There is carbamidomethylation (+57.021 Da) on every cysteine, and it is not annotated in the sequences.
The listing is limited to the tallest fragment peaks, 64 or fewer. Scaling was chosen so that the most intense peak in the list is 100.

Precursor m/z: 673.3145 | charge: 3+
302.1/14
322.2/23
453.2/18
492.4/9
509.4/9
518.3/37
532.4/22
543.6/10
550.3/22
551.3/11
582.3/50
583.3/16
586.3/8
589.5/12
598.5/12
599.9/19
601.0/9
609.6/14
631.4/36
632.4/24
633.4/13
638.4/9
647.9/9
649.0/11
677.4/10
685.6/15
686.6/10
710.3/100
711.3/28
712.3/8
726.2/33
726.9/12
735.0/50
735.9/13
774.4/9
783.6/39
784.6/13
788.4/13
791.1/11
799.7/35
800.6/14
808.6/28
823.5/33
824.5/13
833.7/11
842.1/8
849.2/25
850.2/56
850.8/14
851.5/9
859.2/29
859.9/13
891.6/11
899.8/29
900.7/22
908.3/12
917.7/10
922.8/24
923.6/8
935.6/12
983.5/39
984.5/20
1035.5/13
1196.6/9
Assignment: MAVTFVGNNTCIQEMFR
ID confidence: 0.99
Mods: only the fixed ones
Formula: C86H136N24O26S3
Matched intensity: 57%
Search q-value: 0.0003
Observed mass: 2016.922 Da
Order taken from the database: M1-V3, G7-N8, N9-T10, F16-R17
Matched peaks:
302.1/14 <b3>
322.2/23 <y2>
453.2/18 <y3>
492.4/9 <y7^2>
509.4/9 <b10-H2O^2>
518.3/37 <b10^2>
532.4/22 <unknown>
543.6/10 <unknown>
550.3/22 <b5>
551.3/11 <b5 iso1>
582.3/50 <y4>
583.3/16 <y4 iso1>
586.3/8 <unknown>
589.5/12 <b11-H2O^2>
598.5/12 <b11^2>
599.9/19 <y9^2>
601.0/9 <unknown>
609.6/14 <unknown>
631.4/36 <b6-H2O>
632.4/24 <unknown>
633.4/13 <unknown>
638.4/9 <unknown>
647.9/9 <unknown>
649.0/11 <unknown>
677.4/10 <unknown>
685.6/15 <y11^2>
686.6/10 <unknown>
710.3/100 <y5>
711.3/28 <y5 iso1>
712.3/8 <unknown>
726.2/33 <unknown>
726.9/12 <unknown>
735.0/50 <y12^2>
735.9/13 <unknown>
774.4/9 <b14-H2O^2>
783.6/39 <b14^2>
784.6/13 <unknown>
788.4/13 <unknown>
791.1/11 <unknown>
799.7/35 <unknown>
800.6/14 <unknown>
808.6/28 <y13^2>
823.5/33 <y6>
824.5/13 <y6 iso1>
833.7/11 <unknown>
842.1/8 <unknown>
849.2/25 <b15^2>
850.2/56 <unknown>
850.8/14 <unknown>
851.5/9 <unknown>
859.2/29 <y14^2>
859.9/13 <unknown>
891.6/11 <unknown>
899.8/29 <unknown>
900.7/22 <unknown>
908.3/12 <unknown>
917.7/10 <unknown>
922.8/24 <unknown>
923.6/8 <unknown>
935.6/12 <unknown>
983.5/39 <y7>
984.5/20 <y7 iso1>
1035.5/13 <b10>
1196.6/9 <unknown>

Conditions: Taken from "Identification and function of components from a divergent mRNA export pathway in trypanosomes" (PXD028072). Sample organism: Trypanosoma cruzi Dm28c. Sample details: strain: Dm28c; treatment: pull-down bait TcSub2. Protease used: trypsin. Note that the instrument was LTQ Orbitrap XL ETD. MS2 resolution: low (0.5 m/z tolerance).